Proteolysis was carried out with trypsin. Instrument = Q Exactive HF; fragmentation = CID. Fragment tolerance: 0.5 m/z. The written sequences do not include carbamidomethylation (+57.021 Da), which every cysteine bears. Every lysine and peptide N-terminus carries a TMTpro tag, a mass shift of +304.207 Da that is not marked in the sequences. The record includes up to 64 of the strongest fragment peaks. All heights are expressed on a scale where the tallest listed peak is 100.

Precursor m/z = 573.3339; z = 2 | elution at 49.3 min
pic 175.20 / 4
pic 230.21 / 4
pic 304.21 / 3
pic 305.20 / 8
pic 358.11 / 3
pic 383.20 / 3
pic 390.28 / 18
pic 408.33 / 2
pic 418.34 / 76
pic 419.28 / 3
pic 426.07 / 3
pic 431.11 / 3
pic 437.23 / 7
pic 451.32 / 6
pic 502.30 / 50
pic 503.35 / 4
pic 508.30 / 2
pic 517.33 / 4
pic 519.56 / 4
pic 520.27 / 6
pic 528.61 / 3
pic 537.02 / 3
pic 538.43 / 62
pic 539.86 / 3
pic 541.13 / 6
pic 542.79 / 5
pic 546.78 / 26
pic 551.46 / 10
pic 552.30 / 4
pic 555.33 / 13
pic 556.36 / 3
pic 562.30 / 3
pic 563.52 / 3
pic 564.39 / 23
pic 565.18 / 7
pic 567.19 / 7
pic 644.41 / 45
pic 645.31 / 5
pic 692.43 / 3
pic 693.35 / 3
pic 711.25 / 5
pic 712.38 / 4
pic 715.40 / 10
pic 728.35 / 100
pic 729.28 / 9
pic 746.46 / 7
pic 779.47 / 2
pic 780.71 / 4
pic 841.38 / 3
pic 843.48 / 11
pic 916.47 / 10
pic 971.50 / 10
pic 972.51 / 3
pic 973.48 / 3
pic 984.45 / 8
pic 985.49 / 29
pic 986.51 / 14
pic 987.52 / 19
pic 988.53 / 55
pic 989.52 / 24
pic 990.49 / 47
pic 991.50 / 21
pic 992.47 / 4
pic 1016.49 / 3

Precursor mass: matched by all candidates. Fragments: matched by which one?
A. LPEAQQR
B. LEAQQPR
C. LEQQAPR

LPEAQQR, candidate A.

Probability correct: 0.90
What each peak is: 175.20 y1 | 390.28 a1 | 418.34 b1 | 419.28 b1 isotope | 431.11 y3 | 502.30 y4 | 503.35 y4 isotope | 564.39 p-18(2+) | 644.41 b3 | 645.31 b3 isotope | 711.25 y6-17 | 715.40 b4 | 728.35 y6 | 729.28 y6 isotope | 843.48 b5 | 971.50 b6 | 972.51 b6 isotope